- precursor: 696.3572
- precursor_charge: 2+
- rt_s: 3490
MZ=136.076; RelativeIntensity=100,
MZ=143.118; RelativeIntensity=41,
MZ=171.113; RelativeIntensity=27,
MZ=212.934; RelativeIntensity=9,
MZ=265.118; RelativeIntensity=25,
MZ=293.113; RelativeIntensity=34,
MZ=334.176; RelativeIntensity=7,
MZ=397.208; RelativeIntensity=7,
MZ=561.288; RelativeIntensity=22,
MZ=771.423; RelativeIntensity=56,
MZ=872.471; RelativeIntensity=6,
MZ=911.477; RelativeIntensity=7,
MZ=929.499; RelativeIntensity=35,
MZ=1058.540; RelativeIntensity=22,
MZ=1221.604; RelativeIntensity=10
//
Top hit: AVYEGTPIADVEK 99%
Monoisotopic mass: 1390.6980 Da; Error: +1.3 ppm; Order taken from the database: A1-V2, P7-I8, A9-K13
Labelled peaks:
mz,ion
136.08,imm(Y)
143.12,a2
171.11,b2
265.12,int YE-28
293.11,int YE
334.18,b3
397.21,int PIAD
561.29,y5
771.42,y7
872.47,y8
911.48,y9-18
929.50,y9
1058.54,y10
1221.60,y11

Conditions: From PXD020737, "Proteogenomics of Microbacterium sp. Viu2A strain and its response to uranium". The sample under study is from Microbacterium sp. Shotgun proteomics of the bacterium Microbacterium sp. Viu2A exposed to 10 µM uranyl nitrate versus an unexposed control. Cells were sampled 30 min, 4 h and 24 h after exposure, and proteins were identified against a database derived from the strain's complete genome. Recorded for this sample: strain: Viu2A. Proteins were digested with trypsin. Instrument used: Q Exactive HF.